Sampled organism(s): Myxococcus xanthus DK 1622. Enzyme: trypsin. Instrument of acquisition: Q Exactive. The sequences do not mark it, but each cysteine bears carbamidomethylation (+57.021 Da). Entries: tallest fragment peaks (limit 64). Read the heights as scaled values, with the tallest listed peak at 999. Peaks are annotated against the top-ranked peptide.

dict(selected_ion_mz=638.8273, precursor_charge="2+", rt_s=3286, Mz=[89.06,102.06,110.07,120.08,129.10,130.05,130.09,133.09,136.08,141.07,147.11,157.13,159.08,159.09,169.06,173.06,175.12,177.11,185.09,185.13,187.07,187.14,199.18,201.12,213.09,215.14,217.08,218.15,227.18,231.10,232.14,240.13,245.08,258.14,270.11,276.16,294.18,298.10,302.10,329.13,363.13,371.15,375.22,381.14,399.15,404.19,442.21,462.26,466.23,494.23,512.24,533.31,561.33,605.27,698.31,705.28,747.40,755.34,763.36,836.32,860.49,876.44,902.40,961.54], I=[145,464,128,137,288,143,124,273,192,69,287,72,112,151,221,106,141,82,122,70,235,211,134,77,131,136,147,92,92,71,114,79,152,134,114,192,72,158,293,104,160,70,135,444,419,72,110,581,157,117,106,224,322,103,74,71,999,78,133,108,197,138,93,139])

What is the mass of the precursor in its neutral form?
By the relation M = (m/z − 1.00728) × 2, M is 1275.640 Da.

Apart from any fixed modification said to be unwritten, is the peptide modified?
No, there is none to report.

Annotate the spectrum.
147.11 [y1 +K] | 276.16 [y2 +E] | 375.22 [y3 +V] | 462.26 [y4 +S] | 561.33 [y5 +V] | 747.40 [y6 +W] | 860.49 [y7 +I] | 961.54 [y8 +T] | 187.07 [b2 +EG] | 129.10 [y1-H2O] | 130.09 [y1-NH3] | 169.06 [b2-H2O] | 298.10 [b3-H2O] | 399.15 [b4-H2O] | 512.24 [b5-H2O] | 698.31 [b6-H2O] | 102.06 [a1] | 159.08 [a2] | 187.14 [int TI-CO] | 213.09 [int ET-H2O] | 215.14 [int TI] | 231.10 [int ET] | 159.09 [imm W]

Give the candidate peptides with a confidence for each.
EGETIWVSVEK, high

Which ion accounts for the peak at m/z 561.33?
The peak at m/z 561.33 belongs to y5, i.e. the last 5 residues (VSVEK), charge 1+.

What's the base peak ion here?
m/z 747.40 is labelled y6, which refers to the last 6 residues (WVSVEK), charge 1+.

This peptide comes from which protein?
Ribosomal protein S1 family protein (MXAN_3559, Q1D6H1), residues 385 to 395.